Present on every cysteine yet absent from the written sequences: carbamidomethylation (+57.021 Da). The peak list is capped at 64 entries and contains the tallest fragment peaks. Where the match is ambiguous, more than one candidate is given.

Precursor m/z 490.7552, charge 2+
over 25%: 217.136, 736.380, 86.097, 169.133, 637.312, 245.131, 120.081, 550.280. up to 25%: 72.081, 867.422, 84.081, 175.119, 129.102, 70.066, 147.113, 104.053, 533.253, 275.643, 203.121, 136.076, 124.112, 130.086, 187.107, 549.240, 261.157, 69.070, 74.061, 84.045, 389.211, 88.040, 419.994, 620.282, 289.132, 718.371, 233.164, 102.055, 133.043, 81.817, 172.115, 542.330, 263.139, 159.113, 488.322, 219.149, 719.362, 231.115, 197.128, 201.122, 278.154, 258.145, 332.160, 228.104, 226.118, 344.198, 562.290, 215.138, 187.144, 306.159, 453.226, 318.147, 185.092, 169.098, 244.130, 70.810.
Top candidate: IMVSPFMR (confident, 99%)
Matched intensity: 71%
Bond coverage: 7 of 7
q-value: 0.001
Protein match: Uncharacterized protein (PBR_0373, D8DY24)
Location: 183-190
Organism: Segatella baroniae
Measured neutral mass: 979.496 Da
Fragment annotation: imm P = 70.066, imm V = 72.081, imm L/I = 86.097, imm M = 104.053, imm F = 120.081, internal VS-CO = 159.113, internal VS-H2O = 169.098, y1+ = 175.119, internal SP = 185.092, internal VS = 187.107, internal MV-CO = 203.121, a2+ = 217.136, internal MV = 231.115, b2+ = 245.131, y4++ = 275.643, y2-NH3+ = 289.132, y2+ = 306.159, internal MVS = 318.147, internal SPF = 332.160, b3+ = 344.198, y3+ = 453.226, y4-NH3+ = 533.253, y4+ = 550.280, y5-NH3+ = 620.282, y5+ = 637.312, y6-H2O+ = 718.371, y6+ = 736.380, y7+ = 867.422

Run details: Organism(s): Segatella baroniae B14. Sample details: strain: B14; material: cells; medium: M2-B. Protein digestion was performed with trypsin. Acquired on Q Exactive HF with HCD.